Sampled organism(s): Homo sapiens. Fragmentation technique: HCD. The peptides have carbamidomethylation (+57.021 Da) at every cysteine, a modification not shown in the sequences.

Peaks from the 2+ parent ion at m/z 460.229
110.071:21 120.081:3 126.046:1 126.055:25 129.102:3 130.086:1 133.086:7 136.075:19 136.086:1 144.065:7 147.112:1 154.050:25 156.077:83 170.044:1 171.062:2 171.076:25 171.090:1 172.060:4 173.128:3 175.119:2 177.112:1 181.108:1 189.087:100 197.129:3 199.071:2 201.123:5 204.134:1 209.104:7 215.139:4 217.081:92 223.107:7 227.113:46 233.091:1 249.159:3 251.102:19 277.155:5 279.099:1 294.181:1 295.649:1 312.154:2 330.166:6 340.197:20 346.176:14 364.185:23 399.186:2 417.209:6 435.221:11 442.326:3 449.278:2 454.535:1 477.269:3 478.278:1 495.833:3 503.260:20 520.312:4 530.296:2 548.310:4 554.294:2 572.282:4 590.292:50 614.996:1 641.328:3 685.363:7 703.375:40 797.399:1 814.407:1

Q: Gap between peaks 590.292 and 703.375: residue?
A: A gap of 113.083 fits leucine or isoleucine (L/I), residue mass 113.084.

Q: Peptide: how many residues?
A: Residues: 8.

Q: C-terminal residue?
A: It is histidine (H).

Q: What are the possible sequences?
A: SELSYLAH - 99%

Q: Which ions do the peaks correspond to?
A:
- 189.087: a(2)
- 217.081: b(2)
- 156.077: y(1)
- 590.292: y(5)
- 227.113: y(2)
- 703.375: y(6)
- 364.185: internal-LSY
- 110.071: imm H
- 340.197: y(3)
- 503.260: y(4)
- 251.102: internal-SY
- 136.075: imm Y
- 346.176: internal-LSY-H2O
- 435.221: internal-SYLA
- 209.104: y(2)-H2O
- 685.363: y(6)-H2O
- 223.107: internal-SY-CO
- 330.166: b(3)
- 201.123: internal-LS
- 277.155: internal-YL
- 572.282: y(5)-H2O
- 249.159: internal-YL-CO
- 173.128: internal-LS-CO
- 477.269: internal-LSYL
- 199.071: b(2)-H2O
- 312.154: b(3)-H2O
- 399.186: b(4)-H2O
- 814.407: y(7)-H2O
- 233.091: internal-SY-H2O
- 295.649: y(5)^2

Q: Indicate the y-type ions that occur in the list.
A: y1, y2, y3, y4, y5 and y6.